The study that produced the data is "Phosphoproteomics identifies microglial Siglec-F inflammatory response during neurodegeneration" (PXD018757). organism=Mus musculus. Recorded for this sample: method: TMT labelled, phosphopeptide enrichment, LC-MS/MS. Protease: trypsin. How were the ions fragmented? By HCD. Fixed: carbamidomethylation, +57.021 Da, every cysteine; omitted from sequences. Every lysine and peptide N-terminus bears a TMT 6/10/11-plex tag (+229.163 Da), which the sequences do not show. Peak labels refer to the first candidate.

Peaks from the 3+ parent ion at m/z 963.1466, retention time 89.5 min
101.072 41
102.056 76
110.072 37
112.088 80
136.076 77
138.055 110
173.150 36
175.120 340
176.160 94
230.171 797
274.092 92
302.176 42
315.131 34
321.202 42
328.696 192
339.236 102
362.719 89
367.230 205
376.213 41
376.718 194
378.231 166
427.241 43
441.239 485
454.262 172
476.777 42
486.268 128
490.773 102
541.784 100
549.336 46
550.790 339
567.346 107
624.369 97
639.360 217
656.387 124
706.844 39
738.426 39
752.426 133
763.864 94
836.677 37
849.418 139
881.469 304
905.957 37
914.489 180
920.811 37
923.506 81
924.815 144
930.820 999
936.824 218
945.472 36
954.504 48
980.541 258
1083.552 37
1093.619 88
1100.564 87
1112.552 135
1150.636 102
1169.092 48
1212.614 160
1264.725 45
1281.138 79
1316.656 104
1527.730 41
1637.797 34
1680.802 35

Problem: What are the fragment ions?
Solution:
175.120 y1 +R
656.387 y5
328.696 y5(2+)
378.231 y6(2+) +V
486.268 y8(2+) +SE
1100.564 y9 +E
550.790 y9(2+)
367.230 b1 +H
454.262 b2 +S
567.346 b3 +L
624.369 b4 +G
752.426 b5 +Q
376.718 b5(2+)
881.469 b6 +E
441.239 b6(2+)
980.541 b7 +V
490.773 b7(2+)
1093.619 b8 +I
1150.636 b9 +G
639.360 y5-NH3
738.426 y6-NH3
954.504 y8-NH3
1083.552 y9-NH3
541.784 y9-H2O(2+)
706.844 y12-H3PO4(2+)
763.864 y14-H3PO4(2+)
549.336 b3-H2O
339.236 a1
315.131 int(GQE)
101.072 imm(Q)
102.056 imm(E)
110.072 imm(H)
112.088 imm(R-NH3)
230.171 intact tag

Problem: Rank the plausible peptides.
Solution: HSLGQEVIGIGGS[Phospho]QDESEVPVRER
P(correct): 98%
Close rivals: none found

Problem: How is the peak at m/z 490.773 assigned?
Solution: m/z 490.773 is assigned as b7(2+), that is, the first 7 residues (HSLGQEV), charge 2+.

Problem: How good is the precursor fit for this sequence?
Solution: The m/z calculates to 963.1431, so the error is +3.6 ppm.

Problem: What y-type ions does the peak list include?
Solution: y1, y5, y6, y8 and y9.